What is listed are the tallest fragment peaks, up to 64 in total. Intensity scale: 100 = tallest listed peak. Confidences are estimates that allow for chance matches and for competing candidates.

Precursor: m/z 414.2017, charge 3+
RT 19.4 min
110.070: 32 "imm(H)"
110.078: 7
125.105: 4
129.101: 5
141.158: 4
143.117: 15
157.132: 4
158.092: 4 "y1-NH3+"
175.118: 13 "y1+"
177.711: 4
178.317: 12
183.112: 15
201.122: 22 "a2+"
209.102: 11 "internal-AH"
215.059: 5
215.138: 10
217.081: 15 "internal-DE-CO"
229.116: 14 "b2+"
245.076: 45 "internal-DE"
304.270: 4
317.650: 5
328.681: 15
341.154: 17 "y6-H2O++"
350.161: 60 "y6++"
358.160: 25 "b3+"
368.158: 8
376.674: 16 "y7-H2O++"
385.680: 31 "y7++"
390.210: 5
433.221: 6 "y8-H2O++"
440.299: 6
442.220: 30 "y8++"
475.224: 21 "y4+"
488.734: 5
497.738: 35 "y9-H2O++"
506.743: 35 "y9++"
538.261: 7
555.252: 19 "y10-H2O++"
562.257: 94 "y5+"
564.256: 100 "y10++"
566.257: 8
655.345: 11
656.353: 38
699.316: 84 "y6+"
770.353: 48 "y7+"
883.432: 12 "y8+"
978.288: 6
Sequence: LDELAHSGNER (confident)
PTMs: none; Intensity explained: 80%; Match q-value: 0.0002; Source protein: Midasin (FGENESH: predicted gene_6.433, A0A0K3CGH4); Location: 3241-3251; Species: Rhodotorula toruloides; Stretches of unproven order: G8-E10

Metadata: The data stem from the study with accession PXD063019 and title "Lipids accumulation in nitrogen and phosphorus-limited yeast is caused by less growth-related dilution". Species in the dataset: Yarrowia lipolytica and Rhodotorula toruloides. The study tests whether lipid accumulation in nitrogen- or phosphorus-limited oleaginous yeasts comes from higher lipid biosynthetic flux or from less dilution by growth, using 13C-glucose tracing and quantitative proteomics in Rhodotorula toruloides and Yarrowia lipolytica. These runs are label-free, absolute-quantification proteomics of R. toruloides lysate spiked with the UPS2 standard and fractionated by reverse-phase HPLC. Sample details: strain: IFO0880; material: cells; method: label-free data-dependent acquisition, Orbitrap Fusion Lumos. Digestion: trypsin. Precursor fragmentation: HCD.